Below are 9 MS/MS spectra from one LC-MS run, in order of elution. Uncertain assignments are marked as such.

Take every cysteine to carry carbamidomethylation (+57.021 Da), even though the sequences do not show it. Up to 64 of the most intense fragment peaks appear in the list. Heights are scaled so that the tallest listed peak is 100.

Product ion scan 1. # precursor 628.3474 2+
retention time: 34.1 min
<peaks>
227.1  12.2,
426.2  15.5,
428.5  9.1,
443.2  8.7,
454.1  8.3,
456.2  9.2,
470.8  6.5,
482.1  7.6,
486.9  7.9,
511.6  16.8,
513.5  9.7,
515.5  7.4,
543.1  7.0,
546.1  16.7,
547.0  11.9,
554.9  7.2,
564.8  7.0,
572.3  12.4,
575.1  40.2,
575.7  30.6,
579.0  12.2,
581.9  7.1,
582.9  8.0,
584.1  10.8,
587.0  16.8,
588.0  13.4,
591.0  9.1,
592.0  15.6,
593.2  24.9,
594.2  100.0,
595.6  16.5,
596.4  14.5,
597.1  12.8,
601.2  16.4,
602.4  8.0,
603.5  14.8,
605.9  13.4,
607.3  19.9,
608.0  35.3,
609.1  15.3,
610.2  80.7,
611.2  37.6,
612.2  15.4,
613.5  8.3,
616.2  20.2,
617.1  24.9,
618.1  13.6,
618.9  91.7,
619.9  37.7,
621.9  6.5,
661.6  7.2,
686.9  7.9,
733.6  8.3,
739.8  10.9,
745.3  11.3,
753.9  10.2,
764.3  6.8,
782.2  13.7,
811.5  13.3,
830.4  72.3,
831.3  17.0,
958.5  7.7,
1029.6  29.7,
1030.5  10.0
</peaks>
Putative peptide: LIAQPSTDSPVK (prob. 0.90)
Modified residues: none; Calculated monoisotopic mass: 1254.6820 Da; Explained intensity: 32%
Ion assignments:
<peaks>
227.1  12.2 (b2),
426.2  15.5 (b4),
428.5  9.1 (?),
443.2  8.7 (?),
454.1  8.3 (?),
456.2  9.2 (?),
470.8  6.5 (y9-H2O 2+),
482.1  7.6 (?),
486.9  7.9 (?),
511.6  16.8 (?),
513.5  9.7 (?),
515.5  7.4 (y10 2+),
543.1  7.0 (?),
546.1  16.7 (?),
547.0  11.9 (?),
554.9  7.2 (?),
564.8  7.0 (?),
572.3  12.4 (?),
575.1  40.2 (?),
575.7  30.6 (?),
579.0  12.2 (?),
581.9  7.1 (?),
582.9  8.0 (?),
584.1  10.8 (?),
587.0  16.8 (?),
588.0  13.4 (?),
591.0  9.1 (?),
592.0  15.6 (?),
593.2  24.9 (?),
594.2  100.0 (?),
595.6  16.5 (?),
596.4  14.5 (?),
597.1  12.8 (?),
601.2  16.4 (?),
602.4  8.0 (?),
603.5  14.8 (?),
605.9  13.4 (?),
607.3  19.9 (?),
608.0  35.3 (?),
609.1  15.3 (?),
610.2  80.7 (b6),
611.2  37.6 (b6 13C),
612.2  15.4 (?),
613.5  8.3 (?),
616.2  20.2 (?),
617.1  24.9 (?),
618.1  13.6 (?),
618.9  91.7 (precursor-H2O 2+),
619.9  37.7 (?),
621.9  6.5 (?),
661.6  7.2 (?),
686.9  7.9 (?),
733.6  8.3 (?),
739.8  10.9 (?),
745.3  11.3 (?),
753.9  10.2 (?),
764.3  6.8 (?),
782.2  13.7 (?),
811.5  13.3 (?),
830.4  72.3 (y8),
831.3  17.0 (y8 13C),
958.5  7.7 (y9),
1029.6  29.7 (y10),
1030.5  10.0 (y10 13C)
</peaks>

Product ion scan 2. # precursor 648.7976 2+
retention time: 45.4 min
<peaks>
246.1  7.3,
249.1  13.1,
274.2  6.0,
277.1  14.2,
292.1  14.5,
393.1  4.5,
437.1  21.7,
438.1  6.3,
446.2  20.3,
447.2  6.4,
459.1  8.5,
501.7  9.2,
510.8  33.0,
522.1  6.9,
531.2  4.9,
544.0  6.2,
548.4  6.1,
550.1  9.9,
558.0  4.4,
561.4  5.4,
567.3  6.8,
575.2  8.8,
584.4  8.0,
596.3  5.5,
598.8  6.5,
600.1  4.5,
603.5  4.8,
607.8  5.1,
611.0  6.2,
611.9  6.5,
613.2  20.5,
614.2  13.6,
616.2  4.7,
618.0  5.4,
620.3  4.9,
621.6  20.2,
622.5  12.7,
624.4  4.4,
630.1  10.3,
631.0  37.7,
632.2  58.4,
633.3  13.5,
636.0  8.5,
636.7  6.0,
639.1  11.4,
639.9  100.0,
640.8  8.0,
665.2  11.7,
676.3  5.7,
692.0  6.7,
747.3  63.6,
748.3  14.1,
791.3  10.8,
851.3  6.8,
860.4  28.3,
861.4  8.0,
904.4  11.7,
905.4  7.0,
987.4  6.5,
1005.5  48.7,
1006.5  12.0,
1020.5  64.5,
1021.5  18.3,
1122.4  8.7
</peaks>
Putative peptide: FECLDGESLAR (prob. 0.99)
Modified residues: only the fixed ones; Calculated monoisotopic mass: 1295.5816 Da; Explained intensity: 59%
Ion assignments:
<peaks>
246.1  7.3 (y2),
249.1  13.1 (a2),
274.2  6.0 (?),
277.1  14.2 (b2),
292.1  14.5 (?),
393.1  4.5 (?),
437.1  21.7 (b3),
438.1  6.3 (b3 13C),
446.2  20.3 (y4),
447.2  6.4 (y4 13C),
459.1  8.5 (?),
501.7  9.2 (y9-H2O 2+),
510.8  33.0 (y9 2+),
522.1  6.9 (a4),
531.2  4.9 (?),
544.0  6.2 (?),
548.4  6.1 (?),
550.1  9.9 (b4),
558.0  4.4 (?),
561.4  5.4 (?),
567.3  6.8 (?),
575.2  8.8 (y5 or y10 2+),
584.4  8.0 (?),
596.3  5.5 (?),
598.8  6.5 (?),
600.1  4.5 (?),
603.5  4.8 (?),
607.8  5.1 (?),
611.0  6.2 (?),
611.9  6.5 (?),
613.2  20.5 (?),
614.2  13.6 (?),
616.2  4.7 (?),
618.0  5.4 (?),
620.3  4.9 (?),
621.6  20.2 (?),
622.5  12.7 (?),
624.4  4.4 (?),
630.1  10.3 (?),
631.0  37.7 (?),
632.2  58.4 (y6),
633.3  13.5 (y6 13C),
636.0  8.5 (?),
636.7  6.0 (?),
639.1  11.4 (?),
639.9  100.0 (precursor-H2O 2+),
640.8  8.0 (?),
665.2  11.7 (b5),
676.3  5.7 (?),
692.0  6.7 (?),
747.3  63.6 (y7),
748.3  14.1 (y7 13C),
791.3  10.8 (?),
851.3  6.8 (b7),
860.4  28.3 (y8),
861.4  8.0 (y8 13C),
904.4  11.7 (?),
905.4  7.0 (?),
987.4  6.5 (?),
1005.5  48.7 (?),
1006.5  12.0 (?),
1020.5  64.5 (y9),
1021.5  18.3 (y9 13C),
1122.4  8.7 (b10)
</peaks>

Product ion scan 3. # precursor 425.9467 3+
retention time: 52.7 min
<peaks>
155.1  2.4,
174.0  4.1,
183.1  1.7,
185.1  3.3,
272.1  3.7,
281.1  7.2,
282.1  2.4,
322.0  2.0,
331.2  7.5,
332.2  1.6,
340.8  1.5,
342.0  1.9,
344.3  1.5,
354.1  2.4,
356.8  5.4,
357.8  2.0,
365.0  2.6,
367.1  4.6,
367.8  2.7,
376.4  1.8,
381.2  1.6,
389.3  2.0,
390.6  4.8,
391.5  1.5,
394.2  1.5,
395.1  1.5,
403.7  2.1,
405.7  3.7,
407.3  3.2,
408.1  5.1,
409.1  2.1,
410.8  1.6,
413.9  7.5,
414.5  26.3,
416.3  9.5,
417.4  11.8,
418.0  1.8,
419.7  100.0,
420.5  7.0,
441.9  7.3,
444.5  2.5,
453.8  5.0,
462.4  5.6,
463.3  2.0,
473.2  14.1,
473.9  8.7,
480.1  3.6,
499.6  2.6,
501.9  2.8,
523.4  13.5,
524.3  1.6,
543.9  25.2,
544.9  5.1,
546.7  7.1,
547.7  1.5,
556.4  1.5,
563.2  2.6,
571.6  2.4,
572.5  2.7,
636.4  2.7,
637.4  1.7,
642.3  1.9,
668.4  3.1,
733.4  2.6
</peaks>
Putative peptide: RPIGPLVLVGVR (prob. 0.85)
Modified residues: none; Calculated monoisotopic mass: 1274.8187 Da; Explained intensity: 34%
Ion assignments:
<peaks>
155.1  2.4 (?),
174.0  4.1 (?),
183.1  1.7 (?),
185.1  3.3 (?),
272.1  3.7 (?),
281.1  7.2 (?),
282.1  2.4 (?),
322.0  2.0 (?),
331.2  7.5 (y3),
332.2  1.6 (?),
340.8  1.5 (?),
342.0  1.9 (?),
344.3  1.5 (?),
354.1  2.4 (?),
356.8  5.4 (?),
357.8  2.0 (?),
365.0  2.6 (?),
367.1  4.6 (?),
367.8  2.7 (?),
376.4  1.8 (?),
381.2  1.6 (?),
389.3  2.0 (?),
390.6  4.8 (?),
391.5  1.5 (?),
394.2  1.5 (?),
395.1  1.5 (?),
403.7  2.1 (?),
405.7  3.7 (?),
407.3  3.2 (b4-NH3),
408.1  5.1 (?),
409.1  2.1 (?),
410.8  1.6 (?),
413.9  7.5 (?),
414.5  26.3 (?),
416.3  9.5 (?),
417.4  11.8 (?),
418.0  1.8 (?),
419.7  100.0 (precursor-H2O 3+),
420.5  7.0 (?),
441.9  7.3 (?),
444.5  2.5 (?),
453.8  5.0 (?),
462.4  5.6 (?),
463.3  2.0 (?),
473.2  14.1 (b9 2+),
473.9  8.7 (?),
480.1  3.6 (?),
499.6  2.6 (?),
501.9  2.8 (b10 2+),
523.4  13.5 (?),
524.3  1.6 (?),
543.9  25.2 (?),
544.9  5.1 (?),
546.7  7.1 (?),
547.7  1.5 (?),
556.4  1.5 (?),
563.2  2.6 (?),
571.6  2.4 (?),
572.5  2.7 (?),
636.4  2.7 (?),
637.4  1.7 (?),
642.3  1.9 (?),
668.4  3.1 (?),
733.4  2.6 (b7)
</peaks>

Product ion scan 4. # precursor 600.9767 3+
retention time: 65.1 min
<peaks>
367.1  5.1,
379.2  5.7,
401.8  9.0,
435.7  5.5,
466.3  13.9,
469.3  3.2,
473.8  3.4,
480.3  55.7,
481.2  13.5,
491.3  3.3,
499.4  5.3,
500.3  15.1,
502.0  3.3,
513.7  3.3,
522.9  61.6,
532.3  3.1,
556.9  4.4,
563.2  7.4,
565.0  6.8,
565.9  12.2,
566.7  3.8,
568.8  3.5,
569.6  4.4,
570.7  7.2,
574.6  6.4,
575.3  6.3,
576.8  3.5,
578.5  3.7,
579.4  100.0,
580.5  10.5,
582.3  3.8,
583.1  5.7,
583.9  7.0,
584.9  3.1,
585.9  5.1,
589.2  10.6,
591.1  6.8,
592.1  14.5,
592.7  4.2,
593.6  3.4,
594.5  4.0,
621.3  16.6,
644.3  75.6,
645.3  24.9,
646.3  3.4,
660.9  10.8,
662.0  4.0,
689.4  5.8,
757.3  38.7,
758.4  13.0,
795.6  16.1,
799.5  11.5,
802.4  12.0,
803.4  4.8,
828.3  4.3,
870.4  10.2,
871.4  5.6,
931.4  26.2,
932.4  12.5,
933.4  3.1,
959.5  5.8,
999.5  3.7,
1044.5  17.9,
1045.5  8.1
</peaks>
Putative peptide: NPPPPEGIEIIYNYGK (prob. 0.99)
Modified residues: none; Calculated monoisotopic mass: 1799.9094 Da; Explained intensity: 65%
Ion assignments:
<peaks>
367.1  5.1 (y3),
379.2  5.7 (?),
401.8  9.0 (b8 2+),
435.7  5.5 (?),
466.3  13.9 (b9 2+),
469.3  3.2 (?),
473.8  3.4 (?),
480.3  55.7 (?),
481.2  13.5 (y4),
491.3  3.3 (?),
499.4  5.3 (?),
500.3  15.1 (y8 2+),
502.0  3.3 (?),
513.7  3.3 (?),
522.9  61.6 (b10 2+),
532.3  3.1 (?),
556.9  4.4 (y9 2+),
563.2  7.4 (?),
565.0  6.8 (?),
565.9  12.2 (?),
566.7  3.8 (?),
568.8  3.5 (?),
569.6  4.4 (?),
570.7  7.2 (?),
574.6  6.4 (?),
575.3  6.3 (?),
576.8  3.5 (?),
578.5  3.7 (?),
579.4  100.0 (b11 2+),
580.5  10.5 (?),
582.3  3.8 (?),
583.1  5.7 (?),
583.9  7.0 (?),
584.9  3.1 (?),
585.9  5.1 (?),
589.2  10.6 (?),
591.1  6.8 (?),
592.1  14.5 (?),
592.7  4.2 (?),
593.6  3.4 (?),
594.5  4.0 (?),
621.3  16.6 (?),
644.3  75.6 (y5),
645.3  24.9 (y5 13C),
646.3  3.4 (?),
660.9  10.8 (b12 2+),
662.0  4.0 (?),
689.4  5.8 (?),
757.3  38.7 (y6),
758.4  13.0 (y6 13C),
795.6  16.1 (y14 2+),
799.5  11.5 (b14 2+),
802.4  12.0 (b8),
803.4  4.8 (b8 13C),
828.3  4.3 (?),
870.4  10.2 (y7),
871.4  5.6 (y7 13C),
931.4  26.2 (b9),
932.4  12.5 (b9 13C),
933.4  3.1 (?),
959.5  5.8 (?),
999.5  3.7 (y8),
1044.5  17.9 (b10),
1045.5  8.1 (b10 13C)
</peaks>

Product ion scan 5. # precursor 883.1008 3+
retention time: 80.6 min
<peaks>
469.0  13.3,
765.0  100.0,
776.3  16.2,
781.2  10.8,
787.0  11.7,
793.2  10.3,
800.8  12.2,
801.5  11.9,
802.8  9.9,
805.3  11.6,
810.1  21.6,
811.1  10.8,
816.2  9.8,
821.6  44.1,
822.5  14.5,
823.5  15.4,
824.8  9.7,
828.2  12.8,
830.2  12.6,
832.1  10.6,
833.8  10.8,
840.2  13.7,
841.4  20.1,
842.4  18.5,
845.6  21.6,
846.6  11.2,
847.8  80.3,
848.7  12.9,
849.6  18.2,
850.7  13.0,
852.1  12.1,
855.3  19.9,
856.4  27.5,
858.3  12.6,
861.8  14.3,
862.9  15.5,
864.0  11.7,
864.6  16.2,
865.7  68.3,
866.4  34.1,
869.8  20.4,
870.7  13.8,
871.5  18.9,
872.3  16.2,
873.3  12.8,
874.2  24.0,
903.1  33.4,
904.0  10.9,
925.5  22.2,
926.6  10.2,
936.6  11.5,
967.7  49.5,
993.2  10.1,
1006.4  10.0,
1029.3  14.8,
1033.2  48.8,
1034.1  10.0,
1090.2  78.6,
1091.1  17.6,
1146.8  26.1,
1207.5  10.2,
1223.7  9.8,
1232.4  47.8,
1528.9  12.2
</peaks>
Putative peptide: IAGNLNMEYLPMGGSIHMIEESLK (prob. 0.90)
Modified residues: none; Calculated monoisotopic mass: 2646.2856 Da; Explained intensity: 36%
Ion assignments:
<peaks>
469.0  13.3 (?),
765.0  100.0 (y14 2+),
776.3  16.2 (?),
781.2  10.8 (?),
787.0  11.7 (?),
793.2  10.3 (?),
800.8  12.2 (?),
801.5  11.9 (?),
802.8  9.9 (?),
805.3  11.6 (?),
810.1  21.6 (?),
811.1  10.8 (?),
816.2  9.8 (?),
821.6  44.1 (y15 2+),
822.5  14.5 (?),
823.5  15.4 (?),
824.8  9.7 (?),
828.2  12.8 (?),
830.2  12.6 (?),
832.1  10.6 (?),
833.8  10.8 (?),
840.2  13.7 (?),
841.4  20.1 (?),
842.4  18.5 (?),
845.6  21.6 (y23 3+),
846.6  11.2 (?),
847.8  80.3 (?),
848.7  12.9 (?),
849.6  18.2 (y7),
850.7  13.0 (?),
852.1  12.1 (?),
855.3  19.9 (?),
856.4  27.5 (?),
858.3  12.6 (?),
861.8  14.3 (?),
862.9  15.5 (?),
864.0  11.7 (?),
864.6  16.2 (?),
865.7  68.3 (?),
866.4  34.1 (?),
869.8  20.4 (?),
870.7  13.8 (?),
871.5  18.9 (?),
872.3  16.2 (?),
873.3  12.8 (?),
874.2  24.0 (?),
903.1  33.4 (y16 2+),
904.0  10.9 (?),
925.5  22.2 (?),
926.6  10.2 (?),
936.6  11.5 (?),
967.7  49.5 (y17 2+),
993.2  10.1 (?),
1006.4  10.0 (b9),
1029.3  14.8 (?),
1033.2  48.8 (y18 2+),
1034.1  10.0 (?),
1090.2  78.6 (y19 2+),
1091.1  17.6 (?),
1146.8  26.1 (y20 2+),
1207.5  10.2 (?),
1223.7  9.8 (?),
1232.4  47.8 (y22 2+),
1528.9  12.2 (y14)
</peaks>

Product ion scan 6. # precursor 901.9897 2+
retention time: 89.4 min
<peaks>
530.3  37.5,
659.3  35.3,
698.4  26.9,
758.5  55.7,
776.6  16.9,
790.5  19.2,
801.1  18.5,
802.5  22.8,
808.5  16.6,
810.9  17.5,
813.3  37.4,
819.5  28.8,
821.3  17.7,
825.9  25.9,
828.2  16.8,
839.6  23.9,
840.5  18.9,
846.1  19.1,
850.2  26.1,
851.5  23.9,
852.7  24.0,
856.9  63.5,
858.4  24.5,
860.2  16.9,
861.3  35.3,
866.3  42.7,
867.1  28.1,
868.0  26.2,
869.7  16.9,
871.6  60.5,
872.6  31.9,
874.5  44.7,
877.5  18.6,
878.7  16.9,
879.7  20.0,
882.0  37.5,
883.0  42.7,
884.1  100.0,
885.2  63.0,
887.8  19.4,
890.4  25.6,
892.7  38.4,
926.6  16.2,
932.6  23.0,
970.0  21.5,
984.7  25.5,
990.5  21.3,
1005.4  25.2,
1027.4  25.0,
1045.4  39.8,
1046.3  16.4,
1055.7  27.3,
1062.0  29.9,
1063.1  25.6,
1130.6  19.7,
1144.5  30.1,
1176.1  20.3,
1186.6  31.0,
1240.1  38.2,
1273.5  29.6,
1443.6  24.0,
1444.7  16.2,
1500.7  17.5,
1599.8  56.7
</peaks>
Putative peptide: MGGGRAMATAAKVAGIGVGK (prob. 0.60)
Ion assignments:
<peaks>
530.3  37.5 (y6 or b6),
659.3  35.3 (?),
698.4  26.9 (?),
758.5  55.7 (?),
776.6  16.9 (?),
790.5  19.2 (?),
801.1  18.5 (?),
802.5  22.8 (?),
808.5  16.6 (?),
810.9  17.5 (?),
813.3  37.4 (?),
819.5  28.8 (?),
821.3  17.7 (?),
825.9  25.9 (?),
828.2  16.8 (?),
839.6  23.9 (?),
840.5  18.9 (?),
846.1  19.1 (?),
850.2  26.1 (?),
851.5  23.9 (?),
852.7  24.0 (?),
856.9  63.5 (?),
858.4  24.5 (?),
860.2  16.9 (?),
861.3  35.3 (?),
866.3  42.7 (?),
867.1  28.1 (?),
868.0  26.2 (?),
869.7  16.9 (?),
871.6  60.5 (?),
872.6  31.9 (?),
874.5  44.7 (?),
877.5  18.6 (?),
878.7  16.9 (?),
879.7  20.0 (?),
882.0  37.5 (?),
883.0  42.7 (?),
884.1  100.0 (?),
885.2  63.0 (?),
887.8  19.4 (?),
890.4  25.6 (?),
892.7  38.4 (precursor-H2O 2+),
926.6  16.2 (?),
932.6  23.0 (?),
970.0  21.5 (?),
984.7  25.5 (?),
990.5  21.3 (?),
1005.4  25.2 (?),
1027.4  25.0 (?),
1045.4  39.8 (?),
1046.3  16.4 (?),
1055.7  27.3 (?),
1062.0  29.9 (?),
1063.1  25.6 (?),
1130.6  19.7 (?),
1144.5  30.1 (?),
1176.1  20.3 (?),
1186.6  31.0 (?),
1240.1  38.2 (?),
1273.5  29.6 (b14 or y14),
1443.6  24.0 (b16),
1444.7  16.2 (b16 13C),
1500.7  17.5 (b17 or y16),
1599.8  56.7 (b18)
</peaks>

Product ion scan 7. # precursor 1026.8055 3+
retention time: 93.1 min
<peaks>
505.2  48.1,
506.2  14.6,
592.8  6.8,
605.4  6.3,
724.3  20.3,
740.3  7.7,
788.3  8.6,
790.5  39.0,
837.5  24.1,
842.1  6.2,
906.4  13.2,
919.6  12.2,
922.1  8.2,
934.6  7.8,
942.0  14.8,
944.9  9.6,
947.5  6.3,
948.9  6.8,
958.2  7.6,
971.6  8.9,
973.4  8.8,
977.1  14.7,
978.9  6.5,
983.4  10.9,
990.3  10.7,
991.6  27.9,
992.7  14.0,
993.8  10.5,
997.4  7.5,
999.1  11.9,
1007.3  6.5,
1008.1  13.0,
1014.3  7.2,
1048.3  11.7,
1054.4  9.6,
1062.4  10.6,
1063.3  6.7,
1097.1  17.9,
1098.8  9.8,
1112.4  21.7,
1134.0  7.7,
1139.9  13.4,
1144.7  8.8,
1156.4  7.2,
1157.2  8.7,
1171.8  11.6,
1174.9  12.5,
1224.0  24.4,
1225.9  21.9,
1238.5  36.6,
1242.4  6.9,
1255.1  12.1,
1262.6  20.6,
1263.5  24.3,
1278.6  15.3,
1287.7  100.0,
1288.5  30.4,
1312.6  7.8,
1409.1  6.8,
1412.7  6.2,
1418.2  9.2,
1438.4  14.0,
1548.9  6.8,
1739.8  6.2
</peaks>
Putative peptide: VATFTADEEWQQFEEAVQSDYVPGFGK (prob. 0.60)
Ion assignments:
<peaks>
505.2  48.1 (y5),
506.2  14.6 (y5 13C),
592.8  6.8 (?),
605.4  6.3 (?),
724.3  20.3 (?),
740.3  7.7 (?),
788.3  8.6 (?),
790.5  39.0 (?),
837.5  24.1 (?),
842.1  6.2 (b14 2+),
906.4  13.2 (b15 2+),
919.6  12.2 (?),
922.1  8.2 (?),
934.6  7.8 (?),
942.0  14.8 (b16 2+),
944.9  9.6 (?),
947.5  6.3 (?),
948.9  6.8 (?),
958.2  7.6 (?),
971.6  8.9 (?),
973.4  8.8 (?),
977.1  14.7 (?),
978.9  6.5 (?),
983.4  10.9 (?),
990.3  10.7 (?),
991.6  27.9 (b17 2+),
992.7  14.0 (?),
993.8  10.5 (?),
997.4  7.5 (?),
999.1  11.9 (?),
1007.3  6.5 (?),
1008.1  13.0 (?),
1014.3  7.2 (?),
1048.3  11.7 (?),
1054.4  9.6 (?),
1062.4  10.6 (?),
1063.3  6.7 (?),
1097.1  17.9 (?),
1098.8  9.8 (b19 2+),
1112.4  21.7 (?),
1134.0  7.7 (?),
1139.9  13.4 (?),
1144.7  8.8 (?),
1156.4  7.2 (b20 2+),
1157.2  8.7 (?),
1171.8  11.6 (?),
1174.9  12.5 (?),
1224.0  24.4 (?),
1225.9  21.9 (?),
1238.5  36.6 (?),
1242.4  6.9 (?),
1255.1  12.1 (?),
1262.6  20.6 (?),
1263.5  24.3 (?),
1278.6  15.3 (b11),
1287.7  100.0 (b22 2+),
1288.5  30.4 (?),
1312.6  7.8 (?),
1409.1  6.8 (?),
1412.7  6.2 (?),
1418.2  9.2 (?),
1438.4  14.0 (b25 2+),
1548.9  6.8 (?),
1739.8  6.2 (?)
</peaks>

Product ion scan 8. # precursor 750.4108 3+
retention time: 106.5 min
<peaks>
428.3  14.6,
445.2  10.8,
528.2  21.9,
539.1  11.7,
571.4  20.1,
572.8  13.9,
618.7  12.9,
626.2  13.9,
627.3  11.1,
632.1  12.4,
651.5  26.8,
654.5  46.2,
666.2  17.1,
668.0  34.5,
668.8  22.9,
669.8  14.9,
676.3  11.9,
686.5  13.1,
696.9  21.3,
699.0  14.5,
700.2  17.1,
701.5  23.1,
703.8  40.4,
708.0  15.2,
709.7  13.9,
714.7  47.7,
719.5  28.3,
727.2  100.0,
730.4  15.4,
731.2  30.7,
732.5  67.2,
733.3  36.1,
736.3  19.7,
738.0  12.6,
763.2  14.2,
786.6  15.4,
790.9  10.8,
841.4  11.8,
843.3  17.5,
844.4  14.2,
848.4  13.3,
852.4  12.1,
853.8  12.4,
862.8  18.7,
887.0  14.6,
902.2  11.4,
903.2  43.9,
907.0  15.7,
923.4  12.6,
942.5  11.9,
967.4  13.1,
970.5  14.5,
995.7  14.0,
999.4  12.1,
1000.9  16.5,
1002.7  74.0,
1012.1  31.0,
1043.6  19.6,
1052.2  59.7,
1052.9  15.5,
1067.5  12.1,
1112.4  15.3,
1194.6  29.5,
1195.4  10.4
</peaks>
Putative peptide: LITTDGNFFANLVVEAVQAVK (prob. 0.90)
Modified residues: none; Calculated monoisotopic mass: 2248.2103 Da; Explained intensity: 27%
Ion assignments:
<peaks>
428.3  14.6 (?),
445.2  10.8 (y4),
528.2  21.9 (?),
539.1  11.7 (?),
571.4  20.1 (?),
572.8  13.9 (?),
618.7  12.9 (?),
626.2  13.9 (?),
627.3  11.1 (?),
632.1  12.4 (?),
651.5  26.8 (?),
654.5  46.2 (b12 2+),
666.2  17.1 (?),
668.0  34.5 (?),
668.8  22.9 (?),
669.8  14.9 (?),
676.3  11.9 (?),
686.5  13.1 (?),
696.9  21.3 (?),
699.0  14.5 (?),
700.2  17.1 (?),
701.5  23.1 (?),
703.8  40.4 (b13 2+),
708.0  15.2 (?),
709.7  13.9 (?),
714.7  47.7 (?),
719.5  28.3 (?),
727.2  100.0 (?),
730.4  15.4 (?),
731.2  30.7 (?),
732.5  67.2 (?),
733.3  36.1 (?),
736.3  19.7 (?),
738.0  12.6 (?),
763.2  14.2 (?),
786.6  15.4 (?),
790.9  10.8 (?),
841.4  11.8 (?),
843.3  17.5 (y8),
844.4  14.2 (?),
848.4  13.3 (?),
852.4  12.1 (?),
853.8  12.4 (y16 2+ or b16 2+),
862.8  18.7 (?),
887.0  14.6 (?),
902.2  11.4 (?),
903.2  43.9 (b17 2+),
907.0  15.7 (?),
923.4  12.6 (?),
942.5  11.9 (y9),
967.4  13.1 (?),
970.5  14.5 (?),
995.7  14.0 (?),
999.4  12.1 (?),
1000.9  16.5 (?),
1002.7  74.0 (b19 2+),
1012.1  31.0 (y19 2+),
1043.6  19.6 (?),
1052.2  59.7 (b20 2+),
1052.9  15.5 (?),
1067.5  12.1 (?),
1112.4  15.3 (?),
1194.6  29.5 (b11),
1195.4  10.4 (b11 13C)
</peaks>

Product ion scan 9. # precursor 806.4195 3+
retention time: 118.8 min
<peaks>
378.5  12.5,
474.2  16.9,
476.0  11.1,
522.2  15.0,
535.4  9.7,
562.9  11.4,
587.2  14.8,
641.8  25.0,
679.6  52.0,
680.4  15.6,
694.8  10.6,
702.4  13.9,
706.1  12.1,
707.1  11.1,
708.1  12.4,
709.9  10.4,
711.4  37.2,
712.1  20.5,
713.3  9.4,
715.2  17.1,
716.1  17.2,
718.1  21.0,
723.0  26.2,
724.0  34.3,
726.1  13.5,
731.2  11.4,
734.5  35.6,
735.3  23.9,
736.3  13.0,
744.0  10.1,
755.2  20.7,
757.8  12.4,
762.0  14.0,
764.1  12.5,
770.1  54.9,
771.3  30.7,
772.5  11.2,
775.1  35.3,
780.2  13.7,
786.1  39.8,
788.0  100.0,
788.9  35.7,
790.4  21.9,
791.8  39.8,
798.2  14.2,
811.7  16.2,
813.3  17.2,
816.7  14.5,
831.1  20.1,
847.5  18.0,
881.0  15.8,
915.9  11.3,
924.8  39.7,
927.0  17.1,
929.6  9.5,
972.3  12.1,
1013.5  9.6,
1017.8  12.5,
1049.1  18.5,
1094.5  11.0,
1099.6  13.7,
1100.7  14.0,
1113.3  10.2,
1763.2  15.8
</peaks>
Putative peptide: FSPQEAAQALDQAVNLFLEIGR (prob. 0.90)
Modified residues: none; Calculated monoisotopic mass: 2416.2387 Da; Explained intensity: 17%
Ion assignments:
<peaks>
378.5  12.5 (?),
474.2  16.9 (y4),
476.0  11.1 (?),
522.2  15.0 (?),
535.4  9.7 (?),
562.9  11.4 (?),
587.2  14.8 (y5),
641.8  25.0 (?),
679.6  52.0 (b13 2+),
680.4  15.6 (?),
694.8  10.6 (?),
702.4  13.9 (?),
706.1  12.1 (?),
707.1  11.1 (?),
708.1  12.4 (?),
709.9  10.4 (?),
711.4  37.2 (?),
712.1  20.5 (?),
713.3  9.4 (?),
715.2  17.1 (?),
716.1  17.2 (?),
718.1  21.0 (?),
723.0  26.2 (?),
724.0  34.3 (?),
726.1  13.5 (?),
731.2  11.4 (b7),
734.5  35.6 (y6),
735.3  23.9 (?),
736.3  13.0 (?),
744.0  10.1 (?),
755.2  20.7 (?),
757.8  12.4 (?),
762.0  14.0 (?),
764.1  12.5 (?),
770.1  54.9 (?),
771.3  30.7 (?),
772.5  11.2 (?),
775.1  35.3 (?),
780.2  13.7 (y14 2+),
786.1  39.8 (b15 2+),
788.0  100.0 (?),
788.9  35.7 (?),
790.4  21.9 (?),
791.8  39.8 (?),
798.2  14.2 (?),
811.7  16.2 (?),
813.3  17.2 (?),
816.7  14.5 (?),
831.1  20.1 (?),
847.5  18.0 (y7),
881.0  15.8 (?),
915.9  11.3 (b17 2+),
924.8  39.7 (?),
927.0  17.1 (?),
929.6  9.5 (?),
972.3  12.1 (?),
1013.5  9.6 (?),
1017.8  12.5 (?),
1049.1  18.5 (?),
1094.5  11.0 (?),
1099.6  13.7 (?),
1100.7  14.0 (?),
1113.3  10.2 (b21-H2O 2+),
1763.2  15.8 (?)
</peaks>

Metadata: Proteins were proteolysed with trypsin. Fragmentation method: CID. Fragment m/z values are accurate only to about 0.5.